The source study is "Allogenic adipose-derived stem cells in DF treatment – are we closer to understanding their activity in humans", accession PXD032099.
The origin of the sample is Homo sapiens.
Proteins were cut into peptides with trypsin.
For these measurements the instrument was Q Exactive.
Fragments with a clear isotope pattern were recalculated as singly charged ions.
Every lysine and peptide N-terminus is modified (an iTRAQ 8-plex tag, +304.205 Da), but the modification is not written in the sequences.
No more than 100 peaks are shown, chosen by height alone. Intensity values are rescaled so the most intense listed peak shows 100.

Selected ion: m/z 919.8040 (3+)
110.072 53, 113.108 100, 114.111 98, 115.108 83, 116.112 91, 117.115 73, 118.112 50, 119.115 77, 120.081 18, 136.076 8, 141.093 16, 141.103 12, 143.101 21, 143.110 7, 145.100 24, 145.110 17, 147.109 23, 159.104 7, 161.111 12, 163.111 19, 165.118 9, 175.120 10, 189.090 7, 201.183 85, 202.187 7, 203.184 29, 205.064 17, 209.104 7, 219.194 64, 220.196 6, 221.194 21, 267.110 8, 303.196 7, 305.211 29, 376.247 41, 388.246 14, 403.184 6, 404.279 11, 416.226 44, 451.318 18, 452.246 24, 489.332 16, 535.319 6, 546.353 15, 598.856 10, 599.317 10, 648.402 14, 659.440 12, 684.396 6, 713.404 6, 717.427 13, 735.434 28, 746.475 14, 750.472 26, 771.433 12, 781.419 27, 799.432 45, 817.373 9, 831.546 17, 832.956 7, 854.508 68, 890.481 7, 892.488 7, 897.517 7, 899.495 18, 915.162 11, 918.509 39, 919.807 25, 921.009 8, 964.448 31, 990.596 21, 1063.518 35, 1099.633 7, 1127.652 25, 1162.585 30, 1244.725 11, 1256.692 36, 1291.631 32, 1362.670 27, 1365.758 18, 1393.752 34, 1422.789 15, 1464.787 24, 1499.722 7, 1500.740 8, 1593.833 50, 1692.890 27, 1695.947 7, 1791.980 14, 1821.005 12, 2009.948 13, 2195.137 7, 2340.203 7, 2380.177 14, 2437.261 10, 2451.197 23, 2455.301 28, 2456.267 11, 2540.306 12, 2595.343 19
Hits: {"ALGISPFHEHAEVVFTANDSGPR with an M+2 precursor": 0.99}
Modifications: only the fixed ones
Intensity explained: 53%
Cleavages seen: 16 of 22
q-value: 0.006
Protein: Transthyretin (TTR, P02766)
Species: Homo sapiens
Neutral mass: 2756.390 Da (M+2 peak)
Order taken from the database: P6-F7, T16-D19, S20-P22
Fragment annotation: immonium H (110.07), reporter (113.11), reporter (114.11), reporter (115.11), reporter (116.11), reporter (117.12), reporter (118.11), reporter (119.12), y1+ (175.12), tag ion (305.21), b1+ (376.25), y4+ (416.23), b2+ (489.33), b3+ (546.35), b4+ (659.44), b5+ (746.48), y8+ (817.37), y9+ (964.45), b7+ (990.60), y10+ (1063.52), b8+ (1127.65), y11+ (1162.59), b9+ (1256.69), y12+ (1291.63), y13+ (1362.67), a10+ (1365.76), b10+ (1393.75), b11+ (1464.79), y14+ (1499.72), b12+ (1593.83), b13+ (1692.89), b14+ (1791.98), y18+ (2009.95), b19+ (2340.20), y22+ (2380.18)